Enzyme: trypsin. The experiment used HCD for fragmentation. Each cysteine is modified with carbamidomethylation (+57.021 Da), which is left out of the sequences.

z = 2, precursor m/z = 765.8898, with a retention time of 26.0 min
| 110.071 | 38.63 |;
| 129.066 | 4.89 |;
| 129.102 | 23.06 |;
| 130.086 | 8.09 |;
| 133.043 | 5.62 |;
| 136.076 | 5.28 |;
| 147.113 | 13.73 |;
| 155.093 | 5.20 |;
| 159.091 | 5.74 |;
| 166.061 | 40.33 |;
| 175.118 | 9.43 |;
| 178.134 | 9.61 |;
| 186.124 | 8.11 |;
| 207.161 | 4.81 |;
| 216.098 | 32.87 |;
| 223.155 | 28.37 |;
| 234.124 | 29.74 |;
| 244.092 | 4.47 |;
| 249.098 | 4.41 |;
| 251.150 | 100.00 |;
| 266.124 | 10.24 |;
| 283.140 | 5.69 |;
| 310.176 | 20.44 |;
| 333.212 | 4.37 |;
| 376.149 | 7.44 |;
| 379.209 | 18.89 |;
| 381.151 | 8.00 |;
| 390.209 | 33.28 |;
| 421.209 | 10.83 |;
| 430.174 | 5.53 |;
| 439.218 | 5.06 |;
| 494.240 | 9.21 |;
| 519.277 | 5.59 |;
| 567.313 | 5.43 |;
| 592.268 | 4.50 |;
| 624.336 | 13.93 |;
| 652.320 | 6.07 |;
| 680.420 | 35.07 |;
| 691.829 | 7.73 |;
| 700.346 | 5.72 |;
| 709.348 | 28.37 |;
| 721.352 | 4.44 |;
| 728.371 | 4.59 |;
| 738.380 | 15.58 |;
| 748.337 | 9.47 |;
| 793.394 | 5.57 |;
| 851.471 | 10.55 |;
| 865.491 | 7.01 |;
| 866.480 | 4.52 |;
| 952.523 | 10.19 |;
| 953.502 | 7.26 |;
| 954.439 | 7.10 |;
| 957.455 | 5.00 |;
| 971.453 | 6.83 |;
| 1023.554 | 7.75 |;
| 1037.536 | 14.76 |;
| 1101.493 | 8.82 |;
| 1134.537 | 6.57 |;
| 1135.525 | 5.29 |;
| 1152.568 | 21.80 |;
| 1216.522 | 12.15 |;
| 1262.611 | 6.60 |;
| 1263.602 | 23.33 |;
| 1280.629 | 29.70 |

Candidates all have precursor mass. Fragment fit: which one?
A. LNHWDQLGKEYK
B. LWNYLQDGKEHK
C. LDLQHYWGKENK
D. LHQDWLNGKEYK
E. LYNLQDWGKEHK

Option: D; peptide: LHQDWLNGKEYK.

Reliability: 99%
Fragment matches:
mz,ion
251.150,b2
110.071,immonium H
216.098,int. QD-CO
1280.629,y10
223.155,a2
709.348,y11++
1263.602,y10-NH3
129.102,y1-H2O
1152.568,y9
310.176,y2
379.209,b3
738.380,y6
1037.536,y8
624.336,y5
147.113,y1
421.209,y3-H2O
851.471,y7
266.124,int. HQ
494.240,b4
186.124,int. GK
130.086,y1-NH3
381.151,int. HQD
1262.611,y10-H2O
159.091,immonium W
700.346,y11-H2O++
519.277,y8++
793.394,b6
430.174,int. QDW
567.313,y4
136.076,immonium Y
439.218,y3
244.092,int. QD
721.352,y6-NH3